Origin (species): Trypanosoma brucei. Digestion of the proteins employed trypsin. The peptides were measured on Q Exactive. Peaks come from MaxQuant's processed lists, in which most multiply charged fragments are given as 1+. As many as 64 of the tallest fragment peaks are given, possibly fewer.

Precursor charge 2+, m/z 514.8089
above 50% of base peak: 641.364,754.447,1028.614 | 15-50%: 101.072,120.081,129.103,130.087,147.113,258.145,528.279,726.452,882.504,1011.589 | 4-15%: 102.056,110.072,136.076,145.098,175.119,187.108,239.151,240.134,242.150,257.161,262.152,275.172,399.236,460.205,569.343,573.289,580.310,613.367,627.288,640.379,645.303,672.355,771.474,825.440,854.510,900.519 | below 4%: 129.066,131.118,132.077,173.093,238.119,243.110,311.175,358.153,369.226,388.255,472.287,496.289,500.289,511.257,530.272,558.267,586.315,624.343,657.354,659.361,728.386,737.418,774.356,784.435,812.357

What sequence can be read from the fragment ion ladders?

A precursor at m/z 514.8089 with charge 2+ means a neutral mass of 1027.603 Da.

y series, C-terminal residue first, counted from water plus a proton (19.018):
y1 147.113: +128.095 = K
y2 275.172: +128.059 = Q
y3 388.255: +113.083 = L/I
How far from the last y ion to MH+? 640.36 = a gap of unknown composition

Beginning at a proton (1.007), read the b ions from the N-terminus:
b? 399.236: +398.229 = a gap of unknown composition
b? 528.279: +129.043 = E
b? 641.364: +113.085 = L/I
b? 754.447: +113.083 = L/I
b? 882.504: +128.057 = Q
What is left from the last b ion to MH+ less water: 128.10 = K

Partial sequence: (398.229 Da)ELLQK. Mass does not tell L from I, so L stands for either.

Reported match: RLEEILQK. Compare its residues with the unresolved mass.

398.229 = RLE (calculated 398.228)
Whole peptide: calculated 1027.603 Da, measured 1027.603.

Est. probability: 99%
Peak labels: y1 = 147.11, y2 = 275.17, y3 = 388.26, b3 = 399.24, b4 = 528.28, b5 = 641.36, b6 = 754.45, b7 = 882.50, y1-H2O = 129.10, y1-NH3 = 130.09, y2-H2O = 257.16, y2-NH3 = 258.15, b4-NH3 = 511.26, b5-NH3 = 624.34, b6-NH3 = 737.42, a5 = 613.37, a6 = 726.45, a7 = 854.51, parent = 1028.61, int. LQ = 242.15, Q immonium = 101.07, E immonium = 102.06